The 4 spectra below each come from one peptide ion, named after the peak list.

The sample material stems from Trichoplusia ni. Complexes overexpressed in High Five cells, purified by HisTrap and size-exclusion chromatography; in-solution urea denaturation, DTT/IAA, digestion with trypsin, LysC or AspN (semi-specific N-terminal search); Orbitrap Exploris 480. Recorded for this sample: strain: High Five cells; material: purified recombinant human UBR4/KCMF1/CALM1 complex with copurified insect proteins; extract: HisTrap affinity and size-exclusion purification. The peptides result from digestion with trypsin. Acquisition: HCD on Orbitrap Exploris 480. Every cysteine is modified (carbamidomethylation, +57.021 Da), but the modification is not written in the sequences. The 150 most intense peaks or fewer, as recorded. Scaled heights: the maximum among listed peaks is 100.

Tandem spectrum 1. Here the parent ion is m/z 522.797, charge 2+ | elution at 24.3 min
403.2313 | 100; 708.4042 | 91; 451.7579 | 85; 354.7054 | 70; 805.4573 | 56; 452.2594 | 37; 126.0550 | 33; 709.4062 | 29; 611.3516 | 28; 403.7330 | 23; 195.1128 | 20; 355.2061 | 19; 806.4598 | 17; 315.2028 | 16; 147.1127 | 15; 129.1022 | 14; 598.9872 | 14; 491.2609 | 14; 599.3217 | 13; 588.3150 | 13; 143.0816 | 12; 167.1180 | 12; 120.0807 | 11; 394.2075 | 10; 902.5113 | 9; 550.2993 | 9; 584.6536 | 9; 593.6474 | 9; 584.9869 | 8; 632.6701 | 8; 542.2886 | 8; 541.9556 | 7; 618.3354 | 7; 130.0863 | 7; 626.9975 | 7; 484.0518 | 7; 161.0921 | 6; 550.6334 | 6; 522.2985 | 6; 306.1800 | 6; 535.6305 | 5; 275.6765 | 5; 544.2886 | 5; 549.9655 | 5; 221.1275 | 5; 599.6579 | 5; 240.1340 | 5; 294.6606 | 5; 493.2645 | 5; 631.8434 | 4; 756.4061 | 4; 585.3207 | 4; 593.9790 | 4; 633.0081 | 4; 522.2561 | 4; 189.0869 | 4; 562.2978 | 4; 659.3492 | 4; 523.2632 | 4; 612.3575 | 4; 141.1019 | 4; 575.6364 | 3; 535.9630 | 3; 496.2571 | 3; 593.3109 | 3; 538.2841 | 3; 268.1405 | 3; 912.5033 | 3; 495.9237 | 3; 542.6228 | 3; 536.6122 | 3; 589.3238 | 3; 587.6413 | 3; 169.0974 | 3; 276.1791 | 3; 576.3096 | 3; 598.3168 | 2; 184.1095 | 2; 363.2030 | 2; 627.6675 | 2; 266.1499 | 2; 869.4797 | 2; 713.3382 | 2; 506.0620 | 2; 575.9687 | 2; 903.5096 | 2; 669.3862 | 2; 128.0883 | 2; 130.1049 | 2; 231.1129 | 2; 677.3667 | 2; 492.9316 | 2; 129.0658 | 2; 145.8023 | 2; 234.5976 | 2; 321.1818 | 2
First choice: AAPPPPAQPAK
ID confidence: 99%
PTMs: none | Monoisotopic mass: 1043.5764 Da | Organism: Trichoplusia ni | Precursor neutral mass: 1043.579 Da | Residues the ladder does not order: P6-Q8, P9-A10
Fragment ions:
m/z 129.1022: y_1-H2O
m/z 130.0863: y_1-NH3
m/z 130.1049: y_1-H2O isotope
m/z 141.1019: internal AP-CO
m/z 143.0816: b_2
m/z 147.1127: y_1
m/z 167.1180: internal PP-CO
m/z 169.0974: internal AP
m/z 195.1128: internal PP
m/z 240.1340: b_3
m/z 266.1499: internal APP
m/z 306.1800: y_6++
m/z 315.2028: y_3
m/z 354.7054: y_7++
m/z 355.2061: y_7++ isotope
m/z 363.2030: internal APPP
m/z 394.2075: internal PPAQ
m/z 403.2313: y_8++
m/z 403.7330: y_8++ isotope
m/z 451.7579: y_9++
m/z 452.2594: y_9++ isotope
m/z 491.2609: internal PPPAQ
m/z 562.2978: internal PPAQPA
m/z 588.3150: internal PPPPAQ
m/z 589.3238: internal PPPPAQ isotope
m/z 611.3516: y_6
m/z 612.3575: y_6 isotope
m/z 708.4042: y_7
m/z 709.4062: y_7 isotope
m/z 805.4573: y_8
m/z 806.4598: y_8 isotope
m/z 902.5113: y_9
m/z 903.5096: y_9 isotope

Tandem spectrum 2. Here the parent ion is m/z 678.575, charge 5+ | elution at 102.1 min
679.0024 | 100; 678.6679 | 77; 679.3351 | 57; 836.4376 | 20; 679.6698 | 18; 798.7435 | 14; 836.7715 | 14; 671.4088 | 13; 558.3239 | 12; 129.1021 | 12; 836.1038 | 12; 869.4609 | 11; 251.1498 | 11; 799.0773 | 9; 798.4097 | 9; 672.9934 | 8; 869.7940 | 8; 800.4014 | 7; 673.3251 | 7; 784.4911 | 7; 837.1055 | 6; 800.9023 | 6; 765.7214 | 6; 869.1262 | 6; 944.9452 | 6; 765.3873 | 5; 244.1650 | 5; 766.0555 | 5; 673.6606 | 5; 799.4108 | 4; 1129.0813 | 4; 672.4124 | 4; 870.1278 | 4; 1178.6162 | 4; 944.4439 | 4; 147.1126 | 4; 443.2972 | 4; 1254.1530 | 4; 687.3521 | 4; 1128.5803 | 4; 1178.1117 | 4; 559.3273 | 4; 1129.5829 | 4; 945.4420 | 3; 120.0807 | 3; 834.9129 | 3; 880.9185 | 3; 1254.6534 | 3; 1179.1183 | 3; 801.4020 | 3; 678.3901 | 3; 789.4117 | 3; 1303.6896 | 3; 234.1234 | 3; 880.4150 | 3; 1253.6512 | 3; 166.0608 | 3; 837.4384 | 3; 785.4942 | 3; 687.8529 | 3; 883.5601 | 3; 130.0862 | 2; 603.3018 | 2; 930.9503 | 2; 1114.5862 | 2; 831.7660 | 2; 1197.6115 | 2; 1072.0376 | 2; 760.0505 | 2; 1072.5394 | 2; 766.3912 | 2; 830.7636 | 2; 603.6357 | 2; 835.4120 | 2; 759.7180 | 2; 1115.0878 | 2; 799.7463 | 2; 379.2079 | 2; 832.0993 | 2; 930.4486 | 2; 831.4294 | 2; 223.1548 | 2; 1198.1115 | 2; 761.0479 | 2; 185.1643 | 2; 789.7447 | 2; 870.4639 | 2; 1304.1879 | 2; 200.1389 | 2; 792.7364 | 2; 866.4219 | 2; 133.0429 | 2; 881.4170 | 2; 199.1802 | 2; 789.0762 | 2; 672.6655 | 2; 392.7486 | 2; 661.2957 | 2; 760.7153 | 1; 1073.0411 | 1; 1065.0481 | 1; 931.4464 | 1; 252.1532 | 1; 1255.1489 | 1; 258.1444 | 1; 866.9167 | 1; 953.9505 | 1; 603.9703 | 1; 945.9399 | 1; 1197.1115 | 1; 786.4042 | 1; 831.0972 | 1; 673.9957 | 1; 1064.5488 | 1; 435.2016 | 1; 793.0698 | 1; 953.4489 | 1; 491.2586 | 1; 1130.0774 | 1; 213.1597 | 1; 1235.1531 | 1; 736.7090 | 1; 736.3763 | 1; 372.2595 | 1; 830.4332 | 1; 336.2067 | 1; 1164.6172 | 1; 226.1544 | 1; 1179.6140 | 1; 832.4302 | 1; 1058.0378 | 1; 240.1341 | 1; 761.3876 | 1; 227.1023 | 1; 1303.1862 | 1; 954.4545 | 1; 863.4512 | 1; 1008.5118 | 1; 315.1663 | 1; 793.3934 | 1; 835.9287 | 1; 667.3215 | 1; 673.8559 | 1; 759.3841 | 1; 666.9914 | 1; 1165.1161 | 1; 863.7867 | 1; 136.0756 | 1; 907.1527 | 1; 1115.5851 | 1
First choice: LHQNDVAINELIRRYCPNSVLVIIDAKPK
ID confidence: 99%
PTMs: only the fixed ones | Monoisotopic mass: 3387.8449 Da | Organism: Trichoplusia ni | Precursor neutral mass: 3387.839 Da | Residues the ladder does not order: L1-H2, N4-N18
Fragment ions:
m/z 129.1021: y_1-H2O
m/z 130.0862: y_1-NH3
m/z 133.0429: imm C(cam)
m/z 136.0756: imm Y
m/z 147.1126: y_1
m/z 223.1548: a_2
m/z 226.1544: y_2-H2O
m/z 244.1650: y_2
m/z 251.1498: b_2
m/z 252.1532: b_2 isotope
m/z 315.1663: internal DAK
m/z 336.2067: y_6++
m/z 372.2595: y_3
m/z 379.2079: b_3
m/z 392.7486: y_7++
m/z 443.2972: y_4
m/z 558.3239: y_5
m/z 559.3273: y_5 isotope
m/z 671.4088: y_6
m/z 672.4124: y_6 isotope
m/z 736.3763: b_18+++
m/z 736.7090: b_18+++ isotope
m/z 765.3873: b_19+++
m/z 765.7214: b_19+++ isotope
m/z 766.0555: b_19+++ 2nd isotope
m/z 766.3912: b_19+++ 3rd isotope
m/z 784.4911: y_7
m/z 785.4942: y_7 isotope
m/z 798.4097: b_20+++
m/z 798.7435: b_20+++ isotope
m/z 799.0773: b_20+++ 2nd isotope
m/z 799.4108: b_20+++ 3rd isotope
m/z 836.1038: b_21+++
m/z 836.4376: b_21+++ isotope
m/z 836.7715: b_21+++ 2nd isotope
m/z 837.1055: b_21+++ 3rd isotope
m/z 869.1262: b_22+++
m/z 869.4609: b_22+++ isotope
m/z 869.7940: b_22+++ 2nd isotope
m/z 870.1278: b_22+++ 3rd isotope
m/z 883.5601: y_8
m/z 1197.1115: b_20++
m/z 1197.6115: b_20++ isotope
m/z 1198.1115: b_20++ 2nd isotope
m/z 1253.6512: b_21++
m/z 1254.1530: b_21++ isotope
m/z 1254.6534: b_21++ 2nd isotope
m/z 1255.1489: b_21++ 3rd isotope
m/z 1303.1862: b_22++
m/z 1303.6896: b_22++ isotope
m/z 1304.1879: b_22++ 2nd isotope

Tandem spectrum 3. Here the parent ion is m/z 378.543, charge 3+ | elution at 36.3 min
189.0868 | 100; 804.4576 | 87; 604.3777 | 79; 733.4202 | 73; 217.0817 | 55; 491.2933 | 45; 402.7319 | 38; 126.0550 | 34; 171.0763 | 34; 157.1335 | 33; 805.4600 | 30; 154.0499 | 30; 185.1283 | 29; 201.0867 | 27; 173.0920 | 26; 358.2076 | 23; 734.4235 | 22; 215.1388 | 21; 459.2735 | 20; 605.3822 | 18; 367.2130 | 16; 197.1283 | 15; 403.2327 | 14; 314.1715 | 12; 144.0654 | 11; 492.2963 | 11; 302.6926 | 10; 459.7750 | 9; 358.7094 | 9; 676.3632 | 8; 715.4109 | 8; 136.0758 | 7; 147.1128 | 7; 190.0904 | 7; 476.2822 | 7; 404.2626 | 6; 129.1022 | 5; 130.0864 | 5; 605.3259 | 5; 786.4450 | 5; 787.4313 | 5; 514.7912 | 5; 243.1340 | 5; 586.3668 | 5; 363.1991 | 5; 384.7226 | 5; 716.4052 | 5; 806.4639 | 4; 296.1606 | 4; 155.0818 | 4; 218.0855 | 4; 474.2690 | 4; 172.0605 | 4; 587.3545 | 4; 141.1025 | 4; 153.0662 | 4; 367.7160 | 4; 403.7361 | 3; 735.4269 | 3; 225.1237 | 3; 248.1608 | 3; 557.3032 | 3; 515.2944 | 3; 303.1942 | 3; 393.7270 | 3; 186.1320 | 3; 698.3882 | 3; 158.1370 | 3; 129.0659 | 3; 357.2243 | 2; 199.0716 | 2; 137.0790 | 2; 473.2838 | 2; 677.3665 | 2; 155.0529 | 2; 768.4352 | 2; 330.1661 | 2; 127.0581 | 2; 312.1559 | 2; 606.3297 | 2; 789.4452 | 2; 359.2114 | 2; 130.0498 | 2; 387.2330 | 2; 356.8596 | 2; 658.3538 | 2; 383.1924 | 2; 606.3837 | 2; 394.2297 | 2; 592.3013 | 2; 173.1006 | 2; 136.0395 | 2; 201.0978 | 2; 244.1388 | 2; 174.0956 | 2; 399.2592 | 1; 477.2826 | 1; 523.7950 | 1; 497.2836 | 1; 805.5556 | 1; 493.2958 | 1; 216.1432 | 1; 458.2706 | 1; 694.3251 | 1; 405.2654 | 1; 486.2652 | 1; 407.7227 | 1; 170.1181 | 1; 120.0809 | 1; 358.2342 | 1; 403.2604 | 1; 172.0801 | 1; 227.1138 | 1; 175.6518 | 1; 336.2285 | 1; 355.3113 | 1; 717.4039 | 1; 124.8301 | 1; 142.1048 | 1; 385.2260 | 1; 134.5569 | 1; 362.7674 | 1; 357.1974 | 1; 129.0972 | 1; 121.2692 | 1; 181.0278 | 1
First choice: SEIAELSRTK
ID confidence: 99%
PTMs: none | Monoisotopic mass: 1132.6088 Da | Organism: Trichoplusia ni | Precursor neutral mass: 1132.607 Da | Residues the ladder does not order: none
Fragment ions:
m/z 129.1022: y_1-H2O
m/z 130.0864: y_1-NH3
m/z 147.1128: y_1
m/z 157.1335: internal IA-CO
m/z 158.1370: internal IA-CO isotope
m/z 173.0920: internal AE-CO
m/z 174.0956: internal AE-CO isotope
m/z 185.1283: internal IA
m/z 186.1320: internal IA isotope
m/z 189.0868: a_2
m/z 190.0904: a_2 isotope
m/z 199.0716: b_2-H2O
m/z 201.0867: internal AE
m/z 215.1388: internal EI-CO
m/z 216.1432: internal SR-CO
m/z 217.0817: b_2
m/z 218.0855: b_2 isotope
m/z 225.1237: internal EI-H2O
m/z 243.1340: internal EI
m/z 244.1388: internal SR
m/z 248.1608: y_2
m/z 296.1606: internal EIA-H2O
m/z 302.6926: y_5++
m/z 303.1942: y_5++ isotope
m/z 312.1559: b_3-H2O
m/z 314.1715: internal EIA
m/z 330.1661: b_3
m/z 357.2243: internal LSR
m/z 358.2076: y_6-H2O++
m/z 358.7094: y_6-H2O++ isotope
m/z 359.2114: y_6-H2O++ 2nd isotope
m/z 367.2130: y_6++
m/z 367.7160: y_6++ isotope
m/z 383.1924: b_4-H2O
m/z 387.2330: y_3-NH3
m/z 393.7270: y_7-H2O++
m/z 394.2297: y_7-H2O++ isotope
m/z 402.7319: y_7++
m/z 403.2327: y_7++ isotope
m/z 403.7361: y_7++ 2nd isotope
m/z 404.2626: y_3
m/z 405.2654: y_3 isotope
m/z 458.2706: internal LSRT
m/z 459.2735: y_8++
m/z 459.7750: y_8++ isotope
m/z 473.2838: y_4-H2O
m/z 474.2690: y_4-NH3
m/z 486.2652: internal ELSR
m/z 491.2933: y_4
m/z 492.2963: y_4 isotope
m/z 493.2958: y_4 2nd isotope
m/z 514.7912: y_9-H2O++
m/z 515.2944: y_9-H2O++ isotope
m/z 523.7950: y_9++
m/z 586.3668: y_5-H2O
m/z 587.3545: y_5-NH3
m/z 604.3777: y_5
m/z 605.3822: y_5 isotope
m/z 606.3837: y_5 2nd isotope
m/z 715.4109: y_6-H2O
m/z 733.4202: y_6
m/z 734.4235: y_6 isotope
m/z 735.4269: y_6 2nd isotope
m/z 786.4450: y_7-H2O
m/z 787.4313: y_7-NH3
m/z 804.4576: y_7
m/z 805.4600: y_7 isotope
m/z 806.4639: y_7 2nd isotope

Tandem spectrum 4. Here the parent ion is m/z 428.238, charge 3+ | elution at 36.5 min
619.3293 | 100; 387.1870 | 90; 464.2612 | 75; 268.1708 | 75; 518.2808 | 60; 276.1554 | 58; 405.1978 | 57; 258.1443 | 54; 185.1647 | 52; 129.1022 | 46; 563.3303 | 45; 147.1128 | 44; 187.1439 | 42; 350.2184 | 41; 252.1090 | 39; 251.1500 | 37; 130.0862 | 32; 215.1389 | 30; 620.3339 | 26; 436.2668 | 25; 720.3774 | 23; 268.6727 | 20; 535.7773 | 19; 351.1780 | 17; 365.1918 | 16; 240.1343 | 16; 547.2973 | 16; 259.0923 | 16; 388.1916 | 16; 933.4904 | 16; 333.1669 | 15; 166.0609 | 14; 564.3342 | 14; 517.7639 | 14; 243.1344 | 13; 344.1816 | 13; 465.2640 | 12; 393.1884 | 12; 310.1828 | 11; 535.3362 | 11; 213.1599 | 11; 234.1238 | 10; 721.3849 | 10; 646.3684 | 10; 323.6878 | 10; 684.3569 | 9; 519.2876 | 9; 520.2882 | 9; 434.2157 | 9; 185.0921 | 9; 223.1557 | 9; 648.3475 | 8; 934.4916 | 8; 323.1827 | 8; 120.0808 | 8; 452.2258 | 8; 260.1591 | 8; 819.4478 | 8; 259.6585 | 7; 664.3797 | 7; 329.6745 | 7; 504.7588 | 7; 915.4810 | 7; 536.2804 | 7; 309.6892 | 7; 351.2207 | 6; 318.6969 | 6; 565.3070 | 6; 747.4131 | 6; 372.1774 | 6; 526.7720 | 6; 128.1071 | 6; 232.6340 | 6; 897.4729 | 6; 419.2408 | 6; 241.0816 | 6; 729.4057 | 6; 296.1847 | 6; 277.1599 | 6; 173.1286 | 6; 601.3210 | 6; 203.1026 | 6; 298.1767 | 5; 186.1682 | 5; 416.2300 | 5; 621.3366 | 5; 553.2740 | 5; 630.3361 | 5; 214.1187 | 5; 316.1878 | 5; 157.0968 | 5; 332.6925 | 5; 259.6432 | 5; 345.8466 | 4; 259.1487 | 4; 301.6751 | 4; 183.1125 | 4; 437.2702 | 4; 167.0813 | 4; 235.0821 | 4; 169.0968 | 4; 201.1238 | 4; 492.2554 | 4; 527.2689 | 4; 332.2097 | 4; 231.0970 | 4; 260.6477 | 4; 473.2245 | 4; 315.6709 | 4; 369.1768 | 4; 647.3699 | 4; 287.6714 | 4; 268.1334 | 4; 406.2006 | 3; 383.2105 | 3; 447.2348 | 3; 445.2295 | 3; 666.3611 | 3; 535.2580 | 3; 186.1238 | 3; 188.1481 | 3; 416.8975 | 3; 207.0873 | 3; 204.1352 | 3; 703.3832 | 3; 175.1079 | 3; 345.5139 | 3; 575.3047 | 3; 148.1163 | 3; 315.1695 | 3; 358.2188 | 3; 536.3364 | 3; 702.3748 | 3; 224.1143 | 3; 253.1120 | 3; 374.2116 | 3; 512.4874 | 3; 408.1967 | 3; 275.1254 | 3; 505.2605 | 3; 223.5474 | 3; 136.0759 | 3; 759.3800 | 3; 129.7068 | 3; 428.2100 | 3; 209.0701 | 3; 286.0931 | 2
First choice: VIHNVTTIEEK
ID confidence: 99%
PTMs: none | Monoisotopic mass: 1281.6929 Da | Organism: Trichoplusia ni | Precursor neutral mass: 1281.692 Da | Residues the ladder does not order: V1-I2
Fragment ions:
m/z 129.1022: y_1-H2O
m/z 130.0862: y_1-NH3
m/z 147.1128: y_1
m/z 148.1163: y_1 isotope
m/z 173.1286: internal VT-CO
m/z 183.1125: internal VT-H2O
m/z 185.1647: a_2
m/z 186.1238: internal NV-CO
m/z 186.1682: a_2 isotope
m/z 187.1439: internal TI-CO
m/z 188.1481: internal TI-CO isotope
m/z 201.1238: internal VT
m/z 203.1026: y_3++
m/z 213.1599: b_2
m/z 214.1187: internal NV
m/z 215.1389: internal TI
m/z 223.1557: internal IH-CO
m/z 224.1143: internal HN-CO
m/z 231.0970: internal EE-CO
m/z 232.6340: b_4++
m/z 241.0816: internal EE-H2O
m/z 243.1344: internal IE
m/z 251.1500: internal IH
m/z 252.1090: internal HN
m/z 253.1120: internal HN isotope
m/z 258.1443: y_2-H2O
m/z 259.0923: internal EE
m/z 259.1487: y_2-H2O isotope
m/z 259.6432: y_4++
m/z 276.1554: y_2
m/z 277.1599: y_2 isotope
m/z 298.1767: internal TTI-H2O
m/z 316.1878: internal TTI
m/z 323.6878: b_6-H2O++
m/z 332.2097: b_3-H2O
m/z 332.6925: b_6++
m/z 344.1816: internal TIE
m/z 350.2184: b_3
m/z 351.1780: internal HNV
m/z 351.2207: b_3 isotope
m/z 365.1918: internal IHN
m/z 372.1774: internal IEE
m/z 374.2116: b_7-H2O++
m/z 387.1870: y_3-H2O
m/z 388.1916: y_3-H2O isotope
m/z 405.1978: y_3
m/z 406.2006: y_3 isotope
m/z 436.2668: a_4
m/z 437.2702: a_4 isotope
m/z 445.2295: internal TTIE
m/z 447.2348: b_4-NH3
m/z 452.2258: internal HNVT
m/z 464.2612: b_4
m/z 465.2640: b_4 isotope
m/z 473.2245: internal TIEE
m/z 518.2808: y_4
m/z 519.2876: y_4 isotope
m/z 526.7720: y_9-H2O++
m/z 527.2689: y_9-H2O++ isotope
m/z 535.3362: a_5
m/z 535.7773: y_9++
m/z 536.2804: y_9++ isotope
m/z 536.3364: a_5 isotope
m/z 563.3303: b_5
m/z 564.3342: b_5 isotope
m/z 601.3210: y_5-H2O
m/z 619.3293: y_5
m/z 620.3339: y_5 isotope
m/z 621.3366: y_5 2nd isotope
m/z 646.3684: b_6-H2O
m/z 647.3699: b_6-H2O isotope
m/z 664.3797: b_6
m/z 720.3774: y_6
m/z 721.3849: y_6 isotope
m/z 747.4131: b_7-H2O
m/z 819.4478: y_7
m/z 915.4810: y_8-H2O
m/z 933.4904: y_8
m/z 934.4916: y_8 isotope